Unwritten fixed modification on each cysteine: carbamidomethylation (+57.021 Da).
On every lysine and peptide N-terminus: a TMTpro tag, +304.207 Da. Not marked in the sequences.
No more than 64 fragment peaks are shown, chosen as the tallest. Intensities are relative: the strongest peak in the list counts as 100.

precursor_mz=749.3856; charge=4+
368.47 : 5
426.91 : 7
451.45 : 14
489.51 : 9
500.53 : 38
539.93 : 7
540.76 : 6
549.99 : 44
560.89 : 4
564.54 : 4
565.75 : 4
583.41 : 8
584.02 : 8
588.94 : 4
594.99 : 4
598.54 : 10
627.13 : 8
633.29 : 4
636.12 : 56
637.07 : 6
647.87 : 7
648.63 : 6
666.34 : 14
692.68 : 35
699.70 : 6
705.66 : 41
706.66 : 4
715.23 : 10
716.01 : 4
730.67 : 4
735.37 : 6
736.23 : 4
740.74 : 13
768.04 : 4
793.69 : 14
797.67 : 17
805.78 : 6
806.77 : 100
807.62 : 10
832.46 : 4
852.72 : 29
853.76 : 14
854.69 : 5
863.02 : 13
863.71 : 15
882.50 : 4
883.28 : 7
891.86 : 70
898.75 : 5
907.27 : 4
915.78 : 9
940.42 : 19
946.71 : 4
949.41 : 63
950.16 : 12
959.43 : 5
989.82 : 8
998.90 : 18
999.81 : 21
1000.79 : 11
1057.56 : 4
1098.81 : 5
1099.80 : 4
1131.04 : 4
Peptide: LASEFFVDGLDSDESTLEHFK, firm
Modified residues: only the fixed ones; Formula: C123[13C]14H206N26[15N]4O44; Precursor error: -0.7 ppm; Matched intensity: 71%; Bond coverage: 12 of 20; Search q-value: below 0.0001; Species: Homo sapiens; Residues the ladder does not order: L1-A2, S3-E4, D11-S12, D13-E14, S15-H19
Fragment ions: 451.45 y1 | 489.51 b2 | 549.99 b7^2 | 598.54 y2 | 636.12 b9^2 | 666.34 y15^3 | 692.68 b10^2 | 705.66 b4 | 706.66 b4 13C | 715.23 y16^3 | 793.69 b12^2 | 797.67 y11-H2O^2 | 806.77 y11^2 | 852.72 b5 | 853.76 b5 13C | 863.02 y12^2 | 891.86 y13^2 | 915.78 b14^2 | 949.41 y14^2 | 950.16 b15-H2O^2 | 989.82 y15-H2O^2 | 998.90 y15^2 | 999.81 b6 | 1000.79 b6 13C | 1098.81 b7 | 1099.80 b7 13C

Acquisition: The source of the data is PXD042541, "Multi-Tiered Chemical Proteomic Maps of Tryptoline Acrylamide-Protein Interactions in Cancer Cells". Material from Homo sapiens was analysed. Experimental condition: strain: Ramos; material: cells. Enzymatic digestion was performed using trypsin. Frag. method: CID. Fragment m/z values are accurate only to about 0.5.